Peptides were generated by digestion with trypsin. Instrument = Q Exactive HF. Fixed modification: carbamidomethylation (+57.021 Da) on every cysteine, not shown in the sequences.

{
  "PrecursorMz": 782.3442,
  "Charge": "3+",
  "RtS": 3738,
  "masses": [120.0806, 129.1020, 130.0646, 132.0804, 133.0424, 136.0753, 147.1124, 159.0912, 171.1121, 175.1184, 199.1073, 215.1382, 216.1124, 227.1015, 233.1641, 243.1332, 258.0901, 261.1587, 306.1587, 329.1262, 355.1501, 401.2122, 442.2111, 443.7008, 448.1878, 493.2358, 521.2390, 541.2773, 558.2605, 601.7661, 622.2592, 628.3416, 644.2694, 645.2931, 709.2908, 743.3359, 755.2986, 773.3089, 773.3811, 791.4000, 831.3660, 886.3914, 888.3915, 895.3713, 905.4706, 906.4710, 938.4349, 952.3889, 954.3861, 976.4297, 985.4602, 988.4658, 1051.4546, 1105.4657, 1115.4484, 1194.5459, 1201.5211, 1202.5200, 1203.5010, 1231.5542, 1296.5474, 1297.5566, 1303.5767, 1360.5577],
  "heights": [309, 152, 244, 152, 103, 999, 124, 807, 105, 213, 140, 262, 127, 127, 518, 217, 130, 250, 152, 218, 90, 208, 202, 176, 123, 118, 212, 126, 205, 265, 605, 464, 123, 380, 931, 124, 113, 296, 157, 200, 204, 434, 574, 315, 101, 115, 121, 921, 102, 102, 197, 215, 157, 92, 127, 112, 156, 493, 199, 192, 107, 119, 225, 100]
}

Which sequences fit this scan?
LEDSPCALVASSYGWSGNM[+15.9949]ER
ID confidence: high, 99%

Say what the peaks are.
133.0424 immonium C(cam); 136.0753 immonium Y; 159.0912 immonium W; 171.1121 int(VA); 175.1184 y1; 215.1382 a2; 243.1332 b2; 258.0901 int(PC); 329.1262 int(PCA); 355.1501 y6²⁺; 442.2111 int(PCAL); 448.1878 y7²⁺; 541.2773 int(PCALV); 558.2605 y5-CH4SO; 622.2592 y5; 645.2931 y6-CH4SO; 709.2908 y6; 755.2986 b7-H2O; 773.3089 b7; 831.3660 y7-CH4SO; 886.3914 b8; 888.3915 y8-CH4SO; 895.3713 y7; 952.3889 y8; 985.4602 b9; 1051.4546 y9-CH4SO; 1115.4484 y9; 1296.5474 y12-CH4SO; 1297.5566 y12-CH4SO M+1; 1360.5577 y12

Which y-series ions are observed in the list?
y1, y5, y6, y7, y8, y9 and y12.